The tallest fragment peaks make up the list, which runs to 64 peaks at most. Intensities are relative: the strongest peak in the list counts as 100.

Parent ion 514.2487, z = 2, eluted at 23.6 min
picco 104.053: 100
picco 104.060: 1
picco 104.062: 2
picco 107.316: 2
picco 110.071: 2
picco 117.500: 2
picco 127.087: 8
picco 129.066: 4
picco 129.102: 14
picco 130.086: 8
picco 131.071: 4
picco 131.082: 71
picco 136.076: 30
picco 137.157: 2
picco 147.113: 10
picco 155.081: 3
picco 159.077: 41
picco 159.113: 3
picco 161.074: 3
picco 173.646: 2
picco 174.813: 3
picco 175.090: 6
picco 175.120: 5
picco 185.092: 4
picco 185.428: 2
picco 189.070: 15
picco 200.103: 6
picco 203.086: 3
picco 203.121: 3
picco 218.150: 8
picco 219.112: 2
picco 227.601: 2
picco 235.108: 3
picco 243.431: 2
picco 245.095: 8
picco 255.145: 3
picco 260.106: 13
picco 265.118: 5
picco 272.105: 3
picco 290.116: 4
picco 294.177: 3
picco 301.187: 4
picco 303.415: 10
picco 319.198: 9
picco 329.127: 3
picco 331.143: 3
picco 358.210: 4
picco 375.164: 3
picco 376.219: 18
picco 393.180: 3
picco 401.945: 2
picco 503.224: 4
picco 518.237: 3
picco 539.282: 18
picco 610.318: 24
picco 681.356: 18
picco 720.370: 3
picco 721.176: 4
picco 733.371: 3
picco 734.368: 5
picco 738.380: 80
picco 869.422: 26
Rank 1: SAMGAAYGTAK 0.99
Modified residues: none
Explained intensity: 83%
Bond coverage: 9 of 10
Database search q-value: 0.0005
Neutral mass: 1026.483 Da
Peptide ends: one end was not made by the enzyme
Residues whose order the peaks leave open: S1-A2
Assigned peaks:
- immonium M, 104.053
- internal GA, 129.066
- y1-H2O, 129.102
- y1-NH3, 130.086
- a2, 131.082
- immonium Y, 136.076
- y1, 147.113
- b2, 159.077
- internal MG-CO, 161.074
- internal AM-CO, 175.090
- internal MG, 189.070
- internal GAA, 200.103
- internal AM, 203.086
- y2, 218.150
- internal AY, 235.108
- internal AMG, 260.106
- b3-H2O, 272.105
- b3, 290.116
- y3-H2O, 301.187
- y3, 319.198
- b4-H2O, 329.127
- internal AMGA, 331.143
- y4-H2O, 358.210
- y4, 376.219
- y5, 539.282
- y6, 610.318
- y7, 681.356
- y8-H2O, 720.370
- y8, 738.380
- y9, 869.422

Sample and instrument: Species listed for the study: Homo sapiens and Mus musculus. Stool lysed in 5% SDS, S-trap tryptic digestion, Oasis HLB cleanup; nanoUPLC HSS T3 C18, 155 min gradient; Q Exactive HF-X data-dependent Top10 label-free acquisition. Proteins were digested with trypsin. Frag. method: HCD.